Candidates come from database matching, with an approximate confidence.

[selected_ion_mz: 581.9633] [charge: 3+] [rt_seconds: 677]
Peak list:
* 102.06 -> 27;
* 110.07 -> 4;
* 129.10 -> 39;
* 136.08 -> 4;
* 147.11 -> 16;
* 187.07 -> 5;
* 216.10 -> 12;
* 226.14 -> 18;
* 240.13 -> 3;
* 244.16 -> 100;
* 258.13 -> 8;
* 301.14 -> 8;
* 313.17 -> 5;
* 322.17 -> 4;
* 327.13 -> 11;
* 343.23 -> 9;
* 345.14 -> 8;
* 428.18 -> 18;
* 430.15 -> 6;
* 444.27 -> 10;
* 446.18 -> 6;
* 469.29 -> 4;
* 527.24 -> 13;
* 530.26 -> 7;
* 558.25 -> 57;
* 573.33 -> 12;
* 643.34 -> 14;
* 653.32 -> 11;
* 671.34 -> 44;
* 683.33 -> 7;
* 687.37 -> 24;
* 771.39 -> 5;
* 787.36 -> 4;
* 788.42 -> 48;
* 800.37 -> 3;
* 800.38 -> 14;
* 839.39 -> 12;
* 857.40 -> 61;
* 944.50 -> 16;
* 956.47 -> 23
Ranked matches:
  KGDQEIEGVTNETVPK, probability 99%
Chemical formula: C73H122N20O29
Mass error: -0.3 ppm
Explained intensity: 62%
Cleavages seen: 9 of 15
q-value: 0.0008
Neutral mass: 1742.868 Da
Stretches of unproven order: K1-E5, E12-T13, V14-P15
Peak assignments: 857.40 (b8), 558.25 (b5), 788.42 (y7), 671.34 (b6), 102.06 (E immonium), 687.37 (y6), 956.47 (b9), 944.50 (y9), 147.11 (y1), 643.34 (a6), 800.38 (b7), 573.33 (y5), 216.10 (internal TN), 839.39 (b8-18), 327.13 (internal TNE-18), 343.23 (y3), 345.14 (internal TNE), 530.26 (a5), 446.18 (internal TNET), 187.07 (internal EG), 771.39 (y7-17)

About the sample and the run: The peptides come from proteins digested with trypsin.